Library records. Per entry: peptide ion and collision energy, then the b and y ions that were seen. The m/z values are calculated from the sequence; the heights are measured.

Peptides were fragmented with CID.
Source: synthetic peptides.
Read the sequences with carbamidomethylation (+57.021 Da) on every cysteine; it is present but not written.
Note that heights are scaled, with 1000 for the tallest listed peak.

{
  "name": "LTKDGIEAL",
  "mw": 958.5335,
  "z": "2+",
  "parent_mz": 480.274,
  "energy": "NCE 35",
  "ms2": [[203.139,155,"y2"],[215.139,189,"b2"],[258.145,8,"b5++"],[332.182,60,"y3"],[343.234,60,"b3"],[373.208,15,"y7++"],[379.208,58,"b7++"],[414.727,1000,"b8++"],[423.732,170,"y8++"],[445.266,65,"y4"],[458.261,211,"b4"],[502.287,27,"y5"],[515.282,41,"b5"],[617.314,105,"y6"],[628.366,154,"b6"],[745.409,523,"y7"],[757.409,334,"b7"],[828.446,462,"b8"],[846.457,145,"y8"]]
}

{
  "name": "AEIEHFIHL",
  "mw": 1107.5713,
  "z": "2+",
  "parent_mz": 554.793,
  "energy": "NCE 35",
  "ms2": [[201.087,101,"b2"],[265.160,44,"y4++"],[269.161,168,"y2"],[314.171,52,"b3"],[333.690,54,"y5++"],[364.174,2,"b6++"],[382.245,56,"y3"],[398.211,86,"y6++"],[420.716,4,"b7++"],[443.214,40,"b4"],[454.753,614,"y7++"],[489.246,1000,"b8++"],[519.274,71,"y8++"],[529.313,153,"y4"],[580.273,75,"b5"],[666.372,249,"y5"],[727.341,93,"b6"],[795.415,192,"y6"],[840.425,302,"b7"],[908.499,118,"y7"],[977.484,61,"b8"],[1037.542,2,"y8"]]
}

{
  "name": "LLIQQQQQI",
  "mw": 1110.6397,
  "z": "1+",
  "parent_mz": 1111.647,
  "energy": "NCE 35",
  "ms2": [[340.259,6,"b3"],[388.219,18,"y3"],[468.318,49,"b4"],[516.278,56,"y4"],[596.377,198,"b5"],[644.336,133,"y5"],[724.435,369,"b6"],[772.395,207,"y6"],[852.494,626,"b7"],[885.479,185,"y7"],[980.552,1000,"b8"],[998.563,35,"y8"]]
}

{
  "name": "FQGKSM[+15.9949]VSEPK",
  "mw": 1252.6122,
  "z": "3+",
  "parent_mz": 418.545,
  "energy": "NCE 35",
  "ms2": [[147.113,9,"y1"],[187.108,5,"y3++"],[231.129,4,"b4++"],[244.166,226,"y2"],[274.645,4,"b5++"],[276.134,189,"b2"],[333.156,13,"b3"],[348.163,7,"b6++"],[373.208,7,"y3"],[397.192,108,"y7++"],[397.697,108,"b7++"],[441.213,29,"b8++"],[460.240,28,"y4"],[461.239,20,"y8++"],[461.251,20,"b4"],[489.750,1000,"y9++"],[505.734,181,"b9++"],[548.283,8,"b5"],[553.779,201,"y10++"],[554.261,201,"b10++"],[559.309,20,"y5"],[695.318,4,"b6"],[706.344,3,"y6"],[793.376,9,"y7"],[794.387,12,"b7"],[881.419,1,"b8"],[978.492,1,"y9"],[1010.461,1,"b9"]]
}

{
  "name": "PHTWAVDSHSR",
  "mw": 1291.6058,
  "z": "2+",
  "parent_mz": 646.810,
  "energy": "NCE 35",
  "ms2": [[235.119,1000,"b2"],[262.151,22,"y2"],[297.145,3,"b5++"],[301.138,7,"y5++"],[336.167,51,"b3"],[386.191,7,"y7++"],[399.210,56,"y3"],[404.193,13,"b7++"],[447.709,12,"b8++"],[479.230,21,"y8++"],[486.242,513,"y4"],[516.238,52,"b9++"],[522.246,109,"b4"],[529.754,214,"y9++"],[593.283,206,"b5"],[598.284,409,"y10++"],[601.269,308,"y5"],[692.352,107,"b6"],[700.337,206,"y6"],[771.374,348,"y7"],[807.378,290,"b7"],[894.410,36,"b8"],[957.454,447,"y8"],[1031.469,26,"b9"],[1058.501,923,"y9"],[1118.501,43,"b10"],[1195.560,9,"y10"]]
}

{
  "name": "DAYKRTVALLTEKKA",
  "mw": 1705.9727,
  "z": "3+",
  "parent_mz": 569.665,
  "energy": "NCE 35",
  "ms2": [[187.071,61,"b2"],[218.150,199,"y2"],[238.147,7,"y4++"],[288.671,27,"y5++"],[317.669,11,"b5++"],[345.213,49,"y6++"],[346.245,295,"y3"],[350.135,44,"b3"],[368.193,47,"b6++"],[401.755,46,"y7++"],[417.727,114,"b7++"],[437.274,55,"y8++"],[453.246,98,"b8++"],[475.287,106,"y4"],[478.230,72,"b4"],[509.788,183,"b9++"],[537.332,89,"y10++"],[576.335,206,"y5"],[615.382,110,"y11++"],[616.854,100,"b11++"],[634.331,56,"b5"],[679.430,198,"y12++"],[681.375,573,"b12++"],[689.419,333,"y6"],[735.378,59,"b6"],[745.422,1000,"b13++"],[760.962,167,"y13++"],[796.480,31,"y14++"],[802.503,110,"y7"],[809.470,159,"b14++"],[834.447,91,"b7"],[873.540,115,"y8"],[905.484,85,"b8"],[972.609,10,"y9"],[1018.568,100,"b9"],[1073.656,5,"y10"],[1131.652,73,"b10"],[1232.700,23,"b11"],[1361.742,32,"b12"]]
}

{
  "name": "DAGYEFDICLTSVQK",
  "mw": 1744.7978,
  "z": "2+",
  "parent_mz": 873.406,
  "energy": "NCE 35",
  "ms2": [[244.093,3,"b3"],[275.171,35,"y2"],[374.240,67,"y3"],[407.156,73,"b4"],[418.221,3,"y7++"],[461.272,496,"y4"],[532.276,1,"y9++"],[536.199,175,"b5"],[562.320,324,"y5"],[605.810,5,"y10++"],[670.332,58,"y11++"],[675.404,196,"y6"],[683.267,188,"b6"],[751.863,97,"y12++"],[780.374,217,"y13++"],[798.294,202,"b7"],[815.893,27,"y14++"],[835.434,1000,"y7"],[911.378,466,"b8"],[948.518,365,"y8"],[1063.545,654,"y9"],[1071.409,129,"b9"],[1184.493,260,"b10"],[1210.614,952,"y10"],[1285.541,485,"b11"],[1339.656,566,"y11"],[1372.573,66,"b12"],[1471.641,79,"b13"],[1502.720,19,"y12"],[1559.741,17,"y13"],[1599.700,120,"b14"]]
}

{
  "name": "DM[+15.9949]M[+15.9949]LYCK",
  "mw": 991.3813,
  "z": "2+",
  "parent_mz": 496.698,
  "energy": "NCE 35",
  "ms2": [[147.113,95,"y1"],[263.070,311,"b2"],[292.149,1,"y4++"],[307.143,671,"y2"],[365.667,25,"y5++"],[410.105,410,"b3"],[439.184,402,"y6++"],[470.207,927,"y3"],[523.189,358,"b4"],[583.291,472,"y4"],[686.252,341,"b5"],[730.326,1000,"y5"],[846.283,415,"b6"],[877.362,1,"y6"]]
}

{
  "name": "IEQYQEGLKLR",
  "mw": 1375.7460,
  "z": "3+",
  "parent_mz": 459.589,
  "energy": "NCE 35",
  "ms2": [[175.119,4,"y1"],[243.134,144,"b2"],[265.195,1,"y4++"],[288.203,6,"y2"],[293.705,24,"y5++"],[358.227,13,"y6++"],[371.193,26,"b3"],[416.298,21,"y3"],[422.256,91,"y7++"],[503.788,212,"y8++"],[529.382,2,"y4"],[534.256,6,"b4"],[545.282,3,"b9++"],[567.817,1000,"y9++"],[586.404,8,"y5"],[601.824,3,"b10++"],[632.338,371,"y10++"],[662.314,2,"b5"],[715.446,4,"y6"],[791.357,3,"b6"],[843.505,3,"y7"],[848.378,1,"b7"],[961.463,1,"b8"],[1006.568,1,"y8"],[1089.557,1,"b9"]]
}

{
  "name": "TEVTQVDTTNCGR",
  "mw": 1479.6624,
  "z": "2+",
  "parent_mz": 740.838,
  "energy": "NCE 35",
  "ms2": [[231.098,128,"b2"],[232.140,41,"y2"],[330.166,171,"b3"],[392.171,180,"y3"],[412.172,7,"y7++"],[431.214,118,"b4"],[506.214,436,"y4"],[525.735,39,"y9++"],[559.272,129,"b5"],[576.259,125,"y10++"],[607.262,367,"y5"],[625.793,531,"y11++"],[658.341,290,"b6"],[690.315,43,"y12++"],[708.309,441,"y6"],[773.368,179,"b7"],[823.336,1000,"y7"],[874.415,142,"b8"],[922.405,653,"y8"],[975.463,135,"b9"],[1050.463,373,"y9"],[1089.506,85,"b10"],[1151.511,615,"y10"],[1249.536,90,"b11"],[1250.579,185,"y11"],[1306.558,33,"b12"]]
}

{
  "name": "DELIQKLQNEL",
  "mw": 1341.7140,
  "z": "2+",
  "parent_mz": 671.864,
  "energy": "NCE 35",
  "ms2": [[245.077,173,"b2"],[261.145,25,"y2"],[358.161,416,"b3"],[364.203,2,"b6++"],[375.187,156,"y3"],[436.745,1,"y7++"],[471.245,364,"b4"],[493.287,29,"y8++"],[503.246,144,"y4"],[541.796,73,"b9++"],[549.830,147,"y9++"],[599.304,178,"b5"],[606.317,1000,"b10++"],[614.351,34,"y10++"],[616.330,175,"y5"],[727.398,114,"b6"],[744.425,316,"y6"],[840.483,263,"b7"],[872.484,619,"y7"],[968.541,559,"b8"],[985.568,201,"y8"],[1082.584,149,"b9"],[1098.652,49,"y9"],[1211.627,7,"b10"]]
}

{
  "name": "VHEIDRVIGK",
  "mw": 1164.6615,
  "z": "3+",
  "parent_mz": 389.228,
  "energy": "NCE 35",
  "ms2": [[119.071,1,"b2++"],[147.113,31,"y1"],[159.113,1,"y3++"],[183.592,2,"b3++"],[204.134,61,"y2"],[237.135,487,"b2"],[240.134,1,"b4++"],[286.698,151,"y5++"],[297.648,4,"b5++"],[317.218,25,"y3"],[366.177,93,"b3"],[375.698,72,"b6++"],[400.753,171,"y7++"],[416.287,24,"y4"],[425.233,84,"b7++"],[465.274,1000,"y8++"],[479.261,31,"b4"],[481.775,86,"b8++"],[510.285,128,"b9++"],[533.804,335,"y9++"],[572.388,20,"y5"],[594.288,44,"b5"],[687.415,22,"y6"],[750.389,4,"b6"],[800.499,14,"y7"],[849.458,10,"b7"],[929.541,3,"y8"]]
}

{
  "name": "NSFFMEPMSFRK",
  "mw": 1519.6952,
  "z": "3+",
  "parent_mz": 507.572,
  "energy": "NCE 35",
  "ms2": [[147.113,5,"y1"],[202.082,86,"b2"],[269.161,12,"y4++"],[303.214,24,"y2"],[349.151,124,"b3"],[383.207,171,"y6++"],[447.729,49,"y7++"],[450.282,27,"y3"],[496.219,279,"b4"],[513.249,106,"y8++"],[537.314,35,"y4"],[586.783,882,"y9++"],[627.260,8,"b5"],[660.317,1000,"y10++"],[668.355,17,"y5"],[703.833,137,"y11++"],[756.302,6,"b6"],[765.408,37,"y6"],[853.355,1,"b7"],[894.450,6,"y7"],[1025.491,1,"y8"],[1071.427,1,"b9"],[1172.559,1,"y9"]]
}

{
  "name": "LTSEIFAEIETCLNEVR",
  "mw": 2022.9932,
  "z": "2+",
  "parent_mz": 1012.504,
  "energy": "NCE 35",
  "ms2": [[302.171,2,"b3"],[403.230,97,"y3"],[431.214,46,"b4"],[510.743,4,"y8++"],[517.273,279,"y4"],[544.298,58,"b5"],[630.357,251,"y5"],[667.324,4,"y11++"],[691.366,84,"b6"],[762.403,103,"b7"],[790.388,544,"y6"],[797.401,13,"y13++"],[891.435,1000,"y7"],[891.446,1000,"b8"],[905.438,28,"y15++"],[1004.530,107,"b9"],[1020.478,586,"y8"],[1133.562,790,"y9"],[1133.573,790,"b10"],[1234.620,150,"b11"],[1262.604,445,"y10"],[1333.642,388,"y11"],[1394.651,121,"b12"],[1480.710,333,"y12"],[1507.735,136,"b13"],[1593.794,51,"y13"],[1621.778,77,"b14"],[1722.837,4,"y14"],[1750.820,128,"b15"],[1809.869,4,"y15"],[1849.889,120,"b16"]]
}